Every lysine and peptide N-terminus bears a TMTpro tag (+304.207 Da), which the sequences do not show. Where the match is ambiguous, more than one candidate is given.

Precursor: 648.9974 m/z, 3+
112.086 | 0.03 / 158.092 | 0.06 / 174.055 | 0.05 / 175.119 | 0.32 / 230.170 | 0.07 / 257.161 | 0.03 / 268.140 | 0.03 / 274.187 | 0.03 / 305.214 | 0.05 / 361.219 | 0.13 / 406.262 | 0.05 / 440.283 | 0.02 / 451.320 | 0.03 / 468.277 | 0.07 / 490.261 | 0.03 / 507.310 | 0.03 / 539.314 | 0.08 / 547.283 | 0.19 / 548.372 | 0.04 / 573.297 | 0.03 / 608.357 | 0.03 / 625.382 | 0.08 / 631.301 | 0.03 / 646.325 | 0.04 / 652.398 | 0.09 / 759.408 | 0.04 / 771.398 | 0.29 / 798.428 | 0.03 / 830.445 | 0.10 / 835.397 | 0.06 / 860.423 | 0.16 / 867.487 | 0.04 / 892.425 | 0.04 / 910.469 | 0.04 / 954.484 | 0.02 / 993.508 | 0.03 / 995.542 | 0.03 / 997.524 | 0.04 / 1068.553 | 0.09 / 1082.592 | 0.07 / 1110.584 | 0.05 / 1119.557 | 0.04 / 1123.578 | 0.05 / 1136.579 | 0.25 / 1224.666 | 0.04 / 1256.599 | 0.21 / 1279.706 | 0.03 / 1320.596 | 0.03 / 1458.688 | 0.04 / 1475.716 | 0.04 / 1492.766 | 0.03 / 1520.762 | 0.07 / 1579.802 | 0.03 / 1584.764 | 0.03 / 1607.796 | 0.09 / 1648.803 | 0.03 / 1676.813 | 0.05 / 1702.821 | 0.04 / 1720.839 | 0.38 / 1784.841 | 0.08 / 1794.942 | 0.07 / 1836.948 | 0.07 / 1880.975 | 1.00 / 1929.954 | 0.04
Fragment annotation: 175.119 [y1 +R] | 274.187 [y2 +V] | 361.219 [y3 +S] | 490.261 [y4 +E] | 835.397 [y7 +PTM[Oxidation]] | 1119.557 [y9 +QR] | 406.262 [b1 +T] | 507.310 [b2 +T] | 608.357 [b3 +T] | 954.484 [b5 +W[Dioxidation]Q] | 1110.584 [b6 +R] | 1584.764 [b10] | 158.092 [y1-NH3] | 257.161 [y2-NH3] | 573.297 [y5-CH4SO] | 771.398 [y7-CH4SO] | 1320.596 [y10-NH3] | 1475.716 [y12-CH4SO] | 547.283 [b6-NH3++] | 1520.762 [b10-CH4SO] | 1607.796 [b11-CH4SO] | 1082.592 [a6] | 112.086 [immonium R-NH3] | 305.214 [cleaved tag]
Call: TTTW[Dioxidation]QRPTM[Oxidation]ESVR (moderate) / TTTW[Dioxidation]QRP[Oxidation]TMESVR (very weak)
Localization is not certain.
Protein match: NEDD4-like E3 ubiquitin-protein ligase WWP1 (Wwp1, Q8BZZ3); Location: 402-414; Taxon: Mus musculus

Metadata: Species sampled: Mus musculus. Sample details: strain: C57BL/6J; genotype: wild type; mixed in run: ages 6, 15, 24 and 30 months. The protease used was trypsin. Instrument | Orbitrap Fusion Lumos.